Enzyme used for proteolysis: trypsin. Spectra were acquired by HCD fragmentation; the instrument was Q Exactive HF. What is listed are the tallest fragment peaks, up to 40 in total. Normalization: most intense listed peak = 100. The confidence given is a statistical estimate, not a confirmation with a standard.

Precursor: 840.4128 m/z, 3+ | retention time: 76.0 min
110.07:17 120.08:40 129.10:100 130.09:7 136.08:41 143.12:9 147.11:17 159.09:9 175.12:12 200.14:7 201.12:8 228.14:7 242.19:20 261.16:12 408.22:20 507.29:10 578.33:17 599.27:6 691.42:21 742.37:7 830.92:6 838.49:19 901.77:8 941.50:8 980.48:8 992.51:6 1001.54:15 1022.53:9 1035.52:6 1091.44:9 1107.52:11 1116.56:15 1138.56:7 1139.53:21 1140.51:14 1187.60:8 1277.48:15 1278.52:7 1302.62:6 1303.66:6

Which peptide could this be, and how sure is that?
IKPPMC[Carbamidomethyl]ITM[Oxidation]EDADYFLAVFNK [high, 85%]

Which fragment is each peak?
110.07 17 n/a
120.08 40 immonium F
129.10 100 y1-H2O
130.09 7 y1-NH3
136.08 41 immonium Y
143.12 9 n/a
147.11 17 y1
159.09 9 n/a
175.12 12 n/a
200.14 7 n/a
201.12 8 n/a
228.14 7 n/a
242.19 20 b2
261.16 12 y2
408.22 20 y3
507.29 10 y4
578.33 17 y5
599.27 6 PPMC[Carbamidomethyl]I internal
691.42 21 y6
742.37 7 n/a
830.92 6 n/a
838.49 19 y7
901.77 8 n/a
941.50 8 b8
980.48 8 n/a
992.51 6 n/a
1001.54 15 y8
1022.53 9 n/a
1035.52 6 n/a
1091.44 9 n/a
1107.52 11 y19-CH4SO 2+
1116.56 15 y9
1138.56 7 n/a
1139.53 21 y19 2+
1140.51 14 n/a
1187.60 8 y10
1277.48 15 n/a
1278.52 7 n/a
1302.62 6 y11
1303.66 6 n/a